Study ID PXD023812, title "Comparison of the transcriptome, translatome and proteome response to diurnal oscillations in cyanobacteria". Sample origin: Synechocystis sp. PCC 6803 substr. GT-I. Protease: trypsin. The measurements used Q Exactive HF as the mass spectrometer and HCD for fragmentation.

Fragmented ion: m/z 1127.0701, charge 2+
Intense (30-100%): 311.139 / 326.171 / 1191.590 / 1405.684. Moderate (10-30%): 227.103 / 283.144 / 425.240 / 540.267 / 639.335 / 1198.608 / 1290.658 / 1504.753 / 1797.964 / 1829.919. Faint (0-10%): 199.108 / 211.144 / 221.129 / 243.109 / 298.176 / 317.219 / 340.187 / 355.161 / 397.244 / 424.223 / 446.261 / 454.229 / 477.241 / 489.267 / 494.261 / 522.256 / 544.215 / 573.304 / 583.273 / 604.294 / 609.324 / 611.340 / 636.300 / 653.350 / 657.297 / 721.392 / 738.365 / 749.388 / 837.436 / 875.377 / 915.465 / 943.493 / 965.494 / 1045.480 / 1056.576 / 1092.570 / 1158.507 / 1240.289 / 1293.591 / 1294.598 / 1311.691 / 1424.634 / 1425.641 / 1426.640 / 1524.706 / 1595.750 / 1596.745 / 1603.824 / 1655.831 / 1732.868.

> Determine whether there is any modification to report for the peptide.
No modification to report.

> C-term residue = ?
K, that is, lysine.

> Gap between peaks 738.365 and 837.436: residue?
The match is valine (V): gap 99.071, residue mass 99.068.

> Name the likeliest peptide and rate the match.
FYLPEVVDVPEQVEYEGIK
Certainty: 99%

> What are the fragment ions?
y3 (317.219), y4 (446.261), y5 (609.324), y6 (738.365), y7 (837.436), y8 (965.494), y10 (1191.590), y11 (1290.658), y12 (1405.684), y13 (1504.753), y14 (1603.824), y15 (1732.868), y16 (1829.919), y16++ (915.465), b2 (311.139), b3 (424.223), b6 (749.388), a2 (283.144), a6 (721.392), internal-PE-CO (199.108), internal-LP (211.144), internal-PE (227.103), internal-PEV (326.171), internal-LPE (340.187), internal-PEQ (355.161), internal-PEVV (425.240), internal-VPEQ (454.229), internal-PEVVD (540.267), internal-PEQVE (583.273), internal-PEVVDV (639.335)

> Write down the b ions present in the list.
b2, b3 and b6.

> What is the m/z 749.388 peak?
Peak at m/z 749.388, assigned b6: the first 6 residues (FYLPEV), charge 1+.

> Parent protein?
Sll0096 protein (sll0096, Q55883), residues 103 to 121.

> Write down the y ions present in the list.
y3, y4, y5, y6, y7, y8, y10, y11, y12, y13, y14, y15 and y16.